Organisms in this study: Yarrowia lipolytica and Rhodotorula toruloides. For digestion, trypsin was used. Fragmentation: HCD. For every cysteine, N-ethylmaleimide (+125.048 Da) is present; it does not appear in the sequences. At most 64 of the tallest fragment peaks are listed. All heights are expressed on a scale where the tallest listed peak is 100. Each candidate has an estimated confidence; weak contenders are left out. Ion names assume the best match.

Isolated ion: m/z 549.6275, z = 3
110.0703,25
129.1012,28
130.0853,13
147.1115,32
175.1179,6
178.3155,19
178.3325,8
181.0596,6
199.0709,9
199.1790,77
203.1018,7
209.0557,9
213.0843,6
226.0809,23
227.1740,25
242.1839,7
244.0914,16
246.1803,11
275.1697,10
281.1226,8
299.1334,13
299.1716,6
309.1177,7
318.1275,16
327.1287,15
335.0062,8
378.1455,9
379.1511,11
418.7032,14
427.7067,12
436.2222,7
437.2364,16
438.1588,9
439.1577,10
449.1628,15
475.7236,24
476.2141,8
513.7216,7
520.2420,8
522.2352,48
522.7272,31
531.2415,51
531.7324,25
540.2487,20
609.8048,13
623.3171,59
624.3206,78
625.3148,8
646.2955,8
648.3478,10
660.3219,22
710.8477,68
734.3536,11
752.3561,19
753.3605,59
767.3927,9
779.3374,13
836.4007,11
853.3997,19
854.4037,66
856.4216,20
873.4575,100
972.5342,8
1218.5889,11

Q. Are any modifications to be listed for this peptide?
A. No, none.

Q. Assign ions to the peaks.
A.
m/z 147.11: y1 +K
m/z 275.17: y2 +Q
m/z 648.35: y5 +HVH
m/z 873.46: y7 +PQ
m/z 437.24: y7 2+
m/z 972.53: y8 +V
m/z 1218.59: y10 +DM
m/z 609.80: y10 2+
m/z 660.32: y11 2+ +T
m/z 710.85: y12 2+ +T
m/z 767.39: y13 2+ +I
m/z 227.17: b2 +LI
m/z 129.10: y1-H2O
m/z 130.09: y1-NH3
m/z 856.42: y7-NH3
m/z 199.18: a2
m/z 318.13: int(TTD)
m/z 110.07: H immonium

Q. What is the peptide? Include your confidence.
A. LITTDMVPQHVHQK
Estimated confidence: confident, 99%

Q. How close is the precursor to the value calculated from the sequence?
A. -0.2 ppm, based on a calculated m/z of 549.6276.

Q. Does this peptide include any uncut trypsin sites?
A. Missed sites: 0.

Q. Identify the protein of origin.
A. Proteophosphoglycan ppg4 (FGENESH: predicted gene_14.109, A0A0K3CNX5, Rhodotorula toruloides), residues 952 to 965; number of other genes with the same peptide: 2.

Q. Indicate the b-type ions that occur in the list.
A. b2.